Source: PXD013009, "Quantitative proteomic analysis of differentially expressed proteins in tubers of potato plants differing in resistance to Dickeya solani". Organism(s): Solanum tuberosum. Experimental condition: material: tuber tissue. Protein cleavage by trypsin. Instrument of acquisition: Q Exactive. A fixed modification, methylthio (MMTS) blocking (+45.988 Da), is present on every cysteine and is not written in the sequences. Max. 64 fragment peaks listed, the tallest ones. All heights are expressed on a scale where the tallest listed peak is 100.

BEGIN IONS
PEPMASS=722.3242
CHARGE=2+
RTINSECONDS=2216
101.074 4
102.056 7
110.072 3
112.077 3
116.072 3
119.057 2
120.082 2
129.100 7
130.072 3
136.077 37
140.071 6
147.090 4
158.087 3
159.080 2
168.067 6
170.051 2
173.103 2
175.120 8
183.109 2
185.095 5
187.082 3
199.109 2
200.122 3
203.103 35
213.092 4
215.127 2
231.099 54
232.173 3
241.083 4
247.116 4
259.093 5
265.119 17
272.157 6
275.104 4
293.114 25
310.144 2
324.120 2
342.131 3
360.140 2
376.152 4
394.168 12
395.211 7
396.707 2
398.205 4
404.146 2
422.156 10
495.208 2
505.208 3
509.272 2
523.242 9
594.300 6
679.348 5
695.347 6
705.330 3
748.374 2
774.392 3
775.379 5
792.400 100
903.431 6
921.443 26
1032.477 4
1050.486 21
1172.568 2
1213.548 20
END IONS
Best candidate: TEYEEPTAQYGR
ID confidence: firm
Next best: none
Modified residues: none
Error: +1.7 ppm
Backbone bonds with an ion: 7 of 11
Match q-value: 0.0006
Precursor neutral mass: 1442.634 Da
Interpreted peaks: 175.12 (y(1)+ +R), 594.30 (y(5)+), 695.35 (y(6)+ +T), 792.40 (y(7)+ +P), 396.71 (y(7)++), 921.44 (y(8)+ +E), 1050.49 (y(9)+ +E), 1213.55 (y(10)+ +Y), 231.10 (b(2)+ +TE), 774.39 (y(7)-H2O+), 775.38 (y(7)-NH3+), 903.43 (y(8)-H2O+), 1032.48 (y(9)-H2O+), 376.15 (b(3)-H2O+), 203.10 (a(2)+), 199.11 (internal PT), 241.08 (internal EE-H2O), 259.09 (internal EE), 265.12 (internal EY-CO), 275.10 (internal EY-H2O), 293.11 (internal EY), 398.21 (internal PTAQ), 404.15 (internal EYE-H2O), 422.16 (internal EYE), 102.06 (imm. E), 136.08 (imm. Y)